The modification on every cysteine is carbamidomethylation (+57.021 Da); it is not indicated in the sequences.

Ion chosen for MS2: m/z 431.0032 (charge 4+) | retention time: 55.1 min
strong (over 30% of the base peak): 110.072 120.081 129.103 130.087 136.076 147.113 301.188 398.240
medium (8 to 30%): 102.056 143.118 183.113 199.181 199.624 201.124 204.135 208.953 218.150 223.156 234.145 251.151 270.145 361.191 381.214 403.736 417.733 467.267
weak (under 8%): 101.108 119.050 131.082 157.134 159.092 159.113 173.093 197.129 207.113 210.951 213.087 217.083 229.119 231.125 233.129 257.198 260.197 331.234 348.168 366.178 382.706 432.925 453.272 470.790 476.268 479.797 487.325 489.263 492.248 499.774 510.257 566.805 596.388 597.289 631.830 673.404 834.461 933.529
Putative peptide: HLDARQIVVKYPPGK, confident, 99%
Mods: none; Molecular formula: C79H129N23O20; Calculated mass: 1719.9784 Da; Share of listed intensity explained: 59%; Bonds covered: 9 of 14; Protein: DnaJ homolog subfamily A member 2 (Dnaja2, Q9QYJ0); Position in protein: 288-302; Species: Mus musculus; Measured neutral mass: 1719.984 Da; Order taken from the database: H1-L2, A4-Q6, V9-Y11
Identified fragments: 101.108 immonium K | 110.072 immonium H | 129.103 y1-18 | 130.087 y1-17 | 136.076 immonium Y | 147.113 y1 | 199.624 y4(2+) | 201.124 internal-LD-28 | 204.135 y2 | 223.156 a2 | 229.119 internal-LD | 251.151 b2 | 301.188 y3 | 348.168 b3-18 | 361.191 b6(2+) | 366.178 b3 | 381.214 y4-17 | 398.240 y4 | 417.733 b7(2+) | 467.267 b8(2+) | 834.461 b7 | 933.529 b8

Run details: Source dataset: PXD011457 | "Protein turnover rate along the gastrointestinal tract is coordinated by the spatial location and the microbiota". This sample is of Mus musculus origin. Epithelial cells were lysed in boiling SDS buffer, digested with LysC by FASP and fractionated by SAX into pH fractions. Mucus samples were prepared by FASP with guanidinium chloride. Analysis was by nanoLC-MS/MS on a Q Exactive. Sample details: fraction: SAX fraction pH 11. How were the ions fragmented? By HCD.